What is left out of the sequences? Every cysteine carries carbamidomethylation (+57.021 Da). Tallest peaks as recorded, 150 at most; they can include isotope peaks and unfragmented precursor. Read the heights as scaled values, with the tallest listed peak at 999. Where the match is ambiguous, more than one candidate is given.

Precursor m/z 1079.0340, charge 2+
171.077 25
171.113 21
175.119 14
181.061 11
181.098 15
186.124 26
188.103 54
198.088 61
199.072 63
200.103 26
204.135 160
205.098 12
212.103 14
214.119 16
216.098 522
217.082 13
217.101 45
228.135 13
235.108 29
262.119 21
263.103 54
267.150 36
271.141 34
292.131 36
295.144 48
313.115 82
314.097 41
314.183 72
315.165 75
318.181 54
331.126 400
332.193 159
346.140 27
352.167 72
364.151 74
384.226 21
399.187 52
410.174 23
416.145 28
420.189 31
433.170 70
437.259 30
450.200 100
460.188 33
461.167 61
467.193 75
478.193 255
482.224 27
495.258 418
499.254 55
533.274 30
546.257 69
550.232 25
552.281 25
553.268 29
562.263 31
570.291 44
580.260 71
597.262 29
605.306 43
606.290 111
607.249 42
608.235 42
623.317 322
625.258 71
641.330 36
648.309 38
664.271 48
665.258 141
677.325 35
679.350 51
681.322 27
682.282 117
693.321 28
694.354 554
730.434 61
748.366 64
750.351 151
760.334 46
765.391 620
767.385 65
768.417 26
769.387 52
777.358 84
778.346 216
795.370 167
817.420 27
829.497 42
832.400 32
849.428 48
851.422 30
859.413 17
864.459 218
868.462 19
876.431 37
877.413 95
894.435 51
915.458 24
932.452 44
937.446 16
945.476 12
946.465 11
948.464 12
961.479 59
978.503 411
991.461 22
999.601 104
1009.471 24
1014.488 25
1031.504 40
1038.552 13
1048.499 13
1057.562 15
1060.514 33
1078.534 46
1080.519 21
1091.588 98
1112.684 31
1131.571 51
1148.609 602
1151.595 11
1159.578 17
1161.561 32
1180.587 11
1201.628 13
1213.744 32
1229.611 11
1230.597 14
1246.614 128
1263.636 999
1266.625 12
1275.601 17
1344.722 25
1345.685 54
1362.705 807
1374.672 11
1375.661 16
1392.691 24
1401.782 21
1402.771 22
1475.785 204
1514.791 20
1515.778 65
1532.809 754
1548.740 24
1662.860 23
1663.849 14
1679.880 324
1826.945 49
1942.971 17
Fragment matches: 204.135 = y2; 332.193 = y3; 495.258 = y4; 623.317 = y5; 694.354 = y6; 765.391 = y7; 864.459 = y8; 978.503 = y9; 1091.588 = y10; 1148.609 = y11; 1263.636 = y12; 1362.705 = y13; 1475.785 = y14; 1532.809 = y15; 1679.880 = y16; 1826.945 = y17; 216.098 = b2; 331.126 = b3; 478.193 = b4; 625.258 = b5; 682.282 = b6; 795.370 = b7; 894.435 = b8; 1009.471 = b9; 1392.691 = b13; 186.124 = y2-H2O; 314.183 = y3-H2O; 315.165 = y3-NH3; 606.290 = y5-NH3; 677.325 = y6-NH3; 748.366 = y7-NH3; 961.479 = y9-NH3; 1246.614 = y12-NH3; 1345.685 = y13-NH3; 1514.791 = y15-H2O; 1515.778 = y15-NH3; 1662.860 = y16-NH3; 198.088 = b2-H2O; 199.072 = b2-NH3; 313.115 = b3-H2O; 314.097 = b3-NH3; 460.188 = b4-H2O; 461.167 = b4-NH3; 607.249 = b5-H2O; 608.235 = b5-NH3; 664.271 = b6-H2O; 665.258 = b6-NH3; 777.358 = b7-H2O; 778.346 = b7-NH3; 876.431 = b8-H2O; 877.413 = b8-NH3; 991.461 = b9-H2O; 1161.561 = b11-H2O; 1275.601 = b12-H2O; 1374.672 = b13-H2O; 1375.661 = b13-NH3; 188.103 = a2; 450.200 = a4; 171.113 = internal-GL; 200.103 = internal-AQ; 205.098 = internal-FG; 214.119 = internal-NV; 217.082 = internal-TD; 228.135 = internal-LN; 235.108 = internal-DF-CO; 263.103 = internal-DF; 267.150 = internal-FF-CO; 271.141 = internal-AAQ; 292.131 = internal-QY; 295.144 = internal-FF; 318.181 = internal-FGL; 346.140 = internal-TDF-H2O; 352.167 = internal-FFG; 364.151 = internal-TDF; 384.226 = internal-GLNV; 410.174 = internal-DFF; 420.189 = internal-QYQ; 467.193 = internal-DFFG; 217.101 = b2+i; 1663.849 = y16-NH3+i
Assignment: NTDFFGLVDGLNVAAQYQGK - 99%
Modified residues: none; Molecular formula: C97H145N25O31; Monoisotopic mass: 2156.0538 Da; Precursor mass error: -0.2 ppm; Intensity explained: 83%; Backbone bonds with an ion: 17 of 19; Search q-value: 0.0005; Precursor neutral mass: 2156.053 Da; Order not fixed by the main ion series: N1-T2, G19-K20

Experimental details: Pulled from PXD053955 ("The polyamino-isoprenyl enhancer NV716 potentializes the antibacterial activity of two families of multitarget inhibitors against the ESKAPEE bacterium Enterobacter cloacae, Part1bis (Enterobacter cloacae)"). Sampled organism(s): Enterobacter cloacae. Experimental condition: strain: ATCC 23355; material: cell lysate; extract: streptavidin enrichment of click-labelled proteins. Enzyme used for proteolysis: trypsin. Source instrument: Q Exactive Plus. Processing: isotope clusters collapsed and converted to charge 1; other peaks left as measured.